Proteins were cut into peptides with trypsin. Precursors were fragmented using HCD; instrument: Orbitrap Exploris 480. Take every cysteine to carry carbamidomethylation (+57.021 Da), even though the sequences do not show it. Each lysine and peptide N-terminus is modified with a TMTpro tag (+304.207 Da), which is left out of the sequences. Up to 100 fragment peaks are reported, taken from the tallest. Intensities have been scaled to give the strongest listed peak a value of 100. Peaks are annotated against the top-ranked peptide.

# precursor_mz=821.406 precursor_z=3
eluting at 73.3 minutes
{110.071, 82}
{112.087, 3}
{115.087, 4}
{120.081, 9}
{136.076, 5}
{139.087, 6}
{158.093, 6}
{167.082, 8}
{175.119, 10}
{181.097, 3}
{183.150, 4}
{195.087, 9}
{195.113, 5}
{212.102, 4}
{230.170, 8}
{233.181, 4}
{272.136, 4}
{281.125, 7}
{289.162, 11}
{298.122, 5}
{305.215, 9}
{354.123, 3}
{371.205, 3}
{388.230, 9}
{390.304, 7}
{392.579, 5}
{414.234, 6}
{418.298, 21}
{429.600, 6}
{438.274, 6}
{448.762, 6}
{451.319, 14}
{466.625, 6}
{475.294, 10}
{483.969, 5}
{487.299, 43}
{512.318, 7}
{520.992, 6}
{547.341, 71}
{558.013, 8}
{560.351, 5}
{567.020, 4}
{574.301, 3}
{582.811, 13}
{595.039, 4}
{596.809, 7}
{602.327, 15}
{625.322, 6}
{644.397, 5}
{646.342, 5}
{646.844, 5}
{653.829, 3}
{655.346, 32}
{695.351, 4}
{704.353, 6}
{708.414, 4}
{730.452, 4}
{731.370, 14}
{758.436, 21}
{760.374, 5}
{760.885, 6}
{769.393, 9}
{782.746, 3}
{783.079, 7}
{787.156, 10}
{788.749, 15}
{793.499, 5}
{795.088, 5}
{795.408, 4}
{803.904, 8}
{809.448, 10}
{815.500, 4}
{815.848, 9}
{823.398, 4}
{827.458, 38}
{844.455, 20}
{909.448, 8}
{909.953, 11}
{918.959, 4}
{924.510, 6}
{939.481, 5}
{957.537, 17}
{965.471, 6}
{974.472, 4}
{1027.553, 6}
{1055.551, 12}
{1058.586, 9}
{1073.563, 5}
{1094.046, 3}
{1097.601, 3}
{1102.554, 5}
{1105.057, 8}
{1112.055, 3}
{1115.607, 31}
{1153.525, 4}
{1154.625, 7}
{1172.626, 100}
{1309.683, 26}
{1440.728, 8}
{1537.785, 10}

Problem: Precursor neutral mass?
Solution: From (m/z − 1.00728) × 3 we get 2461.196 Da.

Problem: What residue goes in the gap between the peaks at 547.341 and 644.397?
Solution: The interval measures 97.056 and matches proline (P), residue mass 97.053.

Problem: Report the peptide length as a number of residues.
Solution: 20 residues long.

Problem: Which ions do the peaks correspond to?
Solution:
175.12	y1
289.16	y3
388.23	y4
487.30	y5
602.33	y6
731.37	y7
844.46	y8
957.54	y9
1058.59	y10
1115.61	y11
1172.63	y12
1309.68	y13
655.35	y13^2
1440.73	y14
1537.79	y15
769.39	y15^2
418.30	b1
547.34	b2
644.40	b3
758.44	b4
1153.53	b7
158.09	y1-NH3
272.14	y3-NH3
371.21	y4-NH3
1097.60	y11-H2O
1154.63	y12-H2O
646.34	y13-H2O^2
803.90	y16-H3PO4^2
909.45	y18-H3PO4^2
827.46	b5-H3PO4
924.51	b6-H3PO4
1055.55	b7-H3PO4
596.81	b8-H3PO4^2
625.32	b9-H3PO4^2
653.83	b10-H3PO4^2
704.35	b11-H3PO4^2
939.48	b15-H3PO4^2
390.30	a1
788.75	precursor-H3PO4^3
195.09	internal-HG
212.10	internal-PN
110.07	Imm-H
112.09	Imm-R-NH3
305.22	cleaved tag
646.84	y13-H2O^2 isotope
909.95	y18-H3PO4^2 isotope

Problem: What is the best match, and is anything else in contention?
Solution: LEPNS[Phospho]PMHGGTLLEDVVGGR
Estimated confidence: 99%